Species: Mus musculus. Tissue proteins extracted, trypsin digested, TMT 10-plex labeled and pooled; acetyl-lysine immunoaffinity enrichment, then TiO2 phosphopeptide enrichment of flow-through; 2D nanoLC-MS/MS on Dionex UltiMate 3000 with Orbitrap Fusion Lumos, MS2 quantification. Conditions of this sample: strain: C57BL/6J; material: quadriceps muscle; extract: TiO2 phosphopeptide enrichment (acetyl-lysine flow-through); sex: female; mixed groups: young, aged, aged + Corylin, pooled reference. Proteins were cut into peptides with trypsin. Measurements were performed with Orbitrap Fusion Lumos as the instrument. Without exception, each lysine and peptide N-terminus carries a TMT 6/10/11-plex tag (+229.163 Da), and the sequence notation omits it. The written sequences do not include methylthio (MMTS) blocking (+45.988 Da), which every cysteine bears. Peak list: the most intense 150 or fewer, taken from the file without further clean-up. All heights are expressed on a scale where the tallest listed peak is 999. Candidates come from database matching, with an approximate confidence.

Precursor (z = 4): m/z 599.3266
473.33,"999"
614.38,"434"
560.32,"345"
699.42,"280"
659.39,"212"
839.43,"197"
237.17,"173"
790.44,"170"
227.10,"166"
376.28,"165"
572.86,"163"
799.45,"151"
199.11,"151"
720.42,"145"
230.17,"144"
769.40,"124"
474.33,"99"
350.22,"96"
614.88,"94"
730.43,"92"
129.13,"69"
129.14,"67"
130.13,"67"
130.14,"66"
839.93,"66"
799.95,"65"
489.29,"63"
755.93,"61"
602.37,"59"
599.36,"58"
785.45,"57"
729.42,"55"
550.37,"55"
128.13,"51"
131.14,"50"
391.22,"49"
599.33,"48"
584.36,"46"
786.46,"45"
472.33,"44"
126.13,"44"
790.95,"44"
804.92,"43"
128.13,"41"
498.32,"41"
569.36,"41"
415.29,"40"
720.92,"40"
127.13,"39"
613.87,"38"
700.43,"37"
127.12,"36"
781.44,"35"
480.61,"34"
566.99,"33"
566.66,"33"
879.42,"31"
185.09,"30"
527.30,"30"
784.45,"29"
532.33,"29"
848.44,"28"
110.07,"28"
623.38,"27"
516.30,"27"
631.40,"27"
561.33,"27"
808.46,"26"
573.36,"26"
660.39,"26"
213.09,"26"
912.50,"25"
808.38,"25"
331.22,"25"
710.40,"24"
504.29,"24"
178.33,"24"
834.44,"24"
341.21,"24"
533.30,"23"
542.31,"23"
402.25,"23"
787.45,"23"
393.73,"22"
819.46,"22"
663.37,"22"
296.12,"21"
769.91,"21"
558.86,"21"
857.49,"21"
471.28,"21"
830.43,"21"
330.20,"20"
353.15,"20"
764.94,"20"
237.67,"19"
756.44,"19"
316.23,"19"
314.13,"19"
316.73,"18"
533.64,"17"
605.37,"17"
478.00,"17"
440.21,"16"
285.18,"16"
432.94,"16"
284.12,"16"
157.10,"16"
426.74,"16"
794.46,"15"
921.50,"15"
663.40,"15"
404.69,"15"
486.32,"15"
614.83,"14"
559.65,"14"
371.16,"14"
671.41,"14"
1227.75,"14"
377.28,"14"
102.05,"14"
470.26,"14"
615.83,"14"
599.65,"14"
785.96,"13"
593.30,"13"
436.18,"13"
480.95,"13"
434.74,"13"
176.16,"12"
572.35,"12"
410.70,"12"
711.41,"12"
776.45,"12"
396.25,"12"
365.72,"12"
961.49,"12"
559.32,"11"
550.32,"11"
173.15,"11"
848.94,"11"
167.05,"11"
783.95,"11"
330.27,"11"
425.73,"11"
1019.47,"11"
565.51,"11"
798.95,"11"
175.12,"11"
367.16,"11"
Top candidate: TASAVAGKT(ph)PDASPEPK 99%
Modified residues: phosphorylation on T9 | Molecular formula: C93[13C]12H176N22[15N]3O35P | Theoretical neutral mass: 2393.2812 Da | Precursor error: -1.6 ppm | Share of listed intensity explained: 76% | Protein: 26S proteasome non-ATPase regulatory subunit 1 (Psmd1, Q3TXS7) | Protein positions: 303-319 | Taxon: Mus musculus | Precursor neutral mass: 2393.277 Da
Identified fragments: Imm-E = 102.05, reporter ion = 126.13, reporter ion = 127.12, reporter ion = 127.13, reporter ion = 128.13, reporter ion = 128.13, reporter ion = 129.13, reporter ion = 129.14, reporter ion = 130.13, reporter ion = 130.14, reporter ion = 131.14, int. SP-CO = 157.10, int. SP = 185.09, int. PE-CO = 199.11, int. PD = 213.09, int. PE = 227.10, tag ion = 230.17, y2^2+ = 237.17, y2^2+ isotope = 237.67, int. PDA = 284.12, int. SPE-H2O = 296.12, int. SPE = 314.13, b1 = 331.22, y4-H2O^2+ = 341.21, y4^2+ = 350.22, int. PDAS = 371.16, y1 = 376.28, y1 isotope = 377.28, y5^2+ = 393.73, b2 = 402.25, int. GK = 415.29, b3-H2O = 471.28, y2 = 473.33, y2 isotope = 474.33, int. AGK = 486.32, b3 = 489.29, a4 = 532.33, b4-H2O = 542.31, b4 = 560.32, b4 isotope = 561.33, b8^2+ = 572.86, b8^2+ isotope = 573.36, y3-H2O = 584.36, precursor^4+ = 599.33, y3 = 602.37, b9-H3PO4^2+ = 614.38, b9-H3PO4^2+ isotope = 614.88, a5 = 631.40, b5 = 659.39, b5 isotope = 660.39, b9^2+ = 663.37, y4 = 699.42, y4 isotope = 700.43, b11-H3PO4^2+ = 720.42, b11-H3PO4^2+ isotope = 720.92, b6 = 730.43, b12-H3PO4^2+ = 755.93, b12-H3PO4^2+ isotope = 756.44, b11^2+ = 769.40, b11^2+ isotope = 769.91, y11-H3PO4^2+ = 783.95, b13-H3PO4^2+ = 799.45, b13-H3PO4^2+ isotope = 799.95, b12^2+ = 804.92, y12-H3PO4^2+ = 819.46, b13-H2O^2+ = 839.43, b13-H2O^2+ isotope = 839.93, b13^2+ = 848.44, b13^2+ isotope = 848.94, y6 = 857.49, b15-H3PO4^2+ = 912.50, b15^2+ = 961.49, b9-H3PO4 = 1227.75